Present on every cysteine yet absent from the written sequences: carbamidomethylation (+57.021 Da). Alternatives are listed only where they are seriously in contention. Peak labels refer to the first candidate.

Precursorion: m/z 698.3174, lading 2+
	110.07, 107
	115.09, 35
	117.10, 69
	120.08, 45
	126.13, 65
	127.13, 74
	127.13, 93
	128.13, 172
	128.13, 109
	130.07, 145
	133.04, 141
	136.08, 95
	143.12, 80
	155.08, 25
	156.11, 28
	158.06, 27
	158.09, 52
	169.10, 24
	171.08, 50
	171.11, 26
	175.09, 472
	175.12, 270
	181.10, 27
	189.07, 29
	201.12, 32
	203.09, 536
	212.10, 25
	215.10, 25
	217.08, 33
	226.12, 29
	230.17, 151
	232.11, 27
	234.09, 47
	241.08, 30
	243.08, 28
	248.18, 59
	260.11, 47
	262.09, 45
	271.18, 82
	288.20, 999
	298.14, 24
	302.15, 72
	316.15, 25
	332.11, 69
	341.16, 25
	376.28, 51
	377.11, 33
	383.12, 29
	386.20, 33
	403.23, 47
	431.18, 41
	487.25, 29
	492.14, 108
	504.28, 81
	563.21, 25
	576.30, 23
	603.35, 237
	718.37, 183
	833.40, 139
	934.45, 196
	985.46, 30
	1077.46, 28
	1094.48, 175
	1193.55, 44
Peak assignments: 288.20 -> y2 | 203.09 -> b2 | 175.09 -> a2 | 175.12 -> y1 | 603.35 -> y5 | 934.45 -> y8 | 718.37 -> y6 | 1094.48 -> y9 | 133.04 -> imm(C(cam)) | 833.40 -> y7 | 492.14 -> internal CTDN(deam) | 271.18 -> y2-NH3 | 504.28 -> y4 | 143.12 -> internal AV-CO | 302.15 -> b3 | 332.11 -> internal TDN(deam) | 158.09 -> y1-NH3 | 234.09 -> internal CT-CO | 260.11 -> internal VC | 403.23 -> y3 | 262.09 -> internal CT | 1193.55 -> y10 | 431.18 -> internal TDN(deam)V | 386.20 -> y3-NH3 | 217.08 -> internal TD | 377.11 -> internal CTD | 201.12 -> internal VT | 487.25 -> y4-NH3 | 1077.46 -> y9-NH3 | 232.11 -> internal VC-CO | 171.11 -> internal AV | 316.15 -> internal N(deam)VT | 215.10 -> internal N(deam)V | 298.14 -> internal N(deam)VT-H2O
Match: MAVCTDN(deam)VTDLR
Estimated probability: 99%
Modified residues: deamidation on N7
Formula: C55H94N16O22S2
Calculated mass: 1394.6170 Da
Error: +2.3 ppm
Backbone bonds with an ion: 10 of 11
Measured neutral mass: 1394.620 Da

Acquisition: Species of origin: Mus musculus. Sample conditions: strain: C57BL/6J; material: pancreatic islets.